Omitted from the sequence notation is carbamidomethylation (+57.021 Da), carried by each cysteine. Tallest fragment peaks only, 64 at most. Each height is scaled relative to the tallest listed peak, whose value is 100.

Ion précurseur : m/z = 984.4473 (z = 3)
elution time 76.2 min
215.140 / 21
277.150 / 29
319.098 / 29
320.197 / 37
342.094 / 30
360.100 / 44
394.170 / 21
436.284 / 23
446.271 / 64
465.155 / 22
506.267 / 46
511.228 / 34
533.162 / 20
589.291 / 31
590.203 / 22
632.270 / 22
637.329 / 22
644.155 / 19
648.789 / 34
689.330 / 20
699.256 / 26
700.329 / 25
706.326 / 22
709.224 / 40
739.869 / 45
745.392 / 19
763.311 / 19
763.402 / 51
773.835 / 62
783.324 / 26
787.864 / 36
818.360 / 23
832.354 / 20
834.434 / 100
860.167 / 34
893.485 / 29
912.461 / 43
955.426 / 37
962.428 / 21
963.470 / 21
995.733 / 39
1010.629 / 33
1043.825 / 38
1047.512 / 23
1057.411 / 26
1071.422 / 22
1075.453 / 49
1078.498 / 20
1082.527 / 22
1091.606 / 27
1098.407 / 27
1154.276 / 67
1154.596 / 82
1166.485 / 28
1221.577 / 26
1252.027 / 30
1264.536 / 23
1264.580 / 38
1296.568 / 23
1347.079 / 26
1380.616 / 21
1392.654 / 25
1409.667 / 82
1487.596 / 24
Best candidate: ITMNQTESDYLIYDADDEASTEWLK
Assignment confidence: probable
Mods: none
Formula: C128H191N29O49S
Error: +4.6 ppm
Share of listed intensity explained: 26%
Bonds covered: 11 of 24
Protein match: UDP-N-acetylmuramoylalanine--D-glutamate ligase (murD, A5FIY1)
Protein positions: 199-223
Protein's organism: Flavobacterium johnsoniae
Residues whose order the peaks leave open: I1-T2, M3-T6, S8-L11, Y13-D14, A15-D16, S20-E22, W23-K25
Assigned peaks: 834.434 (y7), 1409.667 (b12), 446.271 (y3), 763.402 (y6), 1264.580 (y11), 1166.485 (b10-NH3), 1392.654 (b12-NH3), 818.360 (b7), 1296.568 (b11), 215.140 (b2), 963.470 (y8), 689.330 (b6), 1078.498 (y9), 745.392 (y6-H2O), 763.311 (y13-NH3(2+))

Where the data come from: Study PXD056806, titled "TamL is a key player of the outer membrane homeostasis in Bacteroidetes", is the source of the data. Organism: Flavobacterium johnsoniae. The digestion used trypsin. Source instrument: timsTOF Pro.